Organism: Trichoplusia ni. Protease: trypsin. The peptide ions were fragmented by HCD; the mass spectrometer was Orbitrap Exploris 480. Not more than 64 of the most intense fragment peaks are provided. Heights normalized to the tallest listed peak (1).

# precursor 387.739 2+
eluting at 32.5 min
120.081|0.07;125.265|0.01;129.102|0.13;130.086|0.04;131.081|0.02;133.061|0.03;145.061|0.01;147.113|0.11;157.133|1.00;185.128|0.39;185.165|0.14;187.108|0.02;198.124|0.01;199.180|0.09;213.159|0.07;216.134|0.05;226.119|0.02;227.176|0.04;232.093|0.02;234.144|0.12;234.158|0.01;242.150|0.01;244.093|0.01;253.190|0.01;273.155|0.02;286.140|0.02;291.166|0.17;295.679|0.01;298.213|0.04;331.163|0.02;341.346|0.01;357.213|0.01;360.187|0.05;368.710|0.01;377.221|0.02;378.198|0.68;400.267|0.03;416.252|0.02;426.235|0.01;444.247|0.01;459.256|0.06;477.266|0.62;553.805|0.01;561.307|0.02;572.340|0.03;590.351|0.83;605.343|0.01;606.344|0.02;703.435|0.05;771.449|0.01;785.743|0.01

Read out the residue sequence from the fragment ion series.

The neutral mass calculated from the precursor m/z 387.739 and charge 2+ is 773.463 Da.

Starting from water plus a proton (19.018), the y series reads from the C-terminus:
y1 147.113: +128.095 = K
y2 234.144: +87.031 = S
y3 291.166: +57.022 = G
y4 378.198: +87.032 = S
y5 477.266: +99.068 = V
y6 590.351: +113.085 = L/I
y7 703.435: +113.084 = L/I
What remains between the final y ion and the whole peptide (MH+)? 71.04 = A

The b ions, taken from the N-terminus, build up from a proton (1.007):
b2 185.128: +184.121 = a mass that would fit A + L/I
b3 298.213: +113.085 = L/I

Record: peptide ALIVSGSK, matched; mass 773.465 Da, calculated. These steps cannot tell L from I.

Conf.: 0.99
Assignments:
* 147.113 = y1+
* 234.144 = y2+
* 291.166 = y3+
* 378.198 = y4+
* 477.266 = y5+
* 590.351 = y6+
* 295.679 = y6++
* 703.435 = y7+
* 185.128 = b2+
* 298.213 = b3+
* 129.102 = y1-H2O+
* 130.086 = y1-NH3+
* 216.134 = y2-H2O+
* 273.155 = y3-H2O+
* 360.187 = y4-H2O+
* 459.256 = y5-H2O+
* 572.340 = y6-H2O+
* 157.133 = a2+
* 145.061 = internal SG
* 185.165 = internal IV-CO
* 187.108 = internal VS
* 199.180 = internal LI-CO
* 213.159 = internal IV
* 227.176 = internal LI
* 232.093 = internal SGS
* 331.163 = internal VSGS
* 357.213 = internal IVSG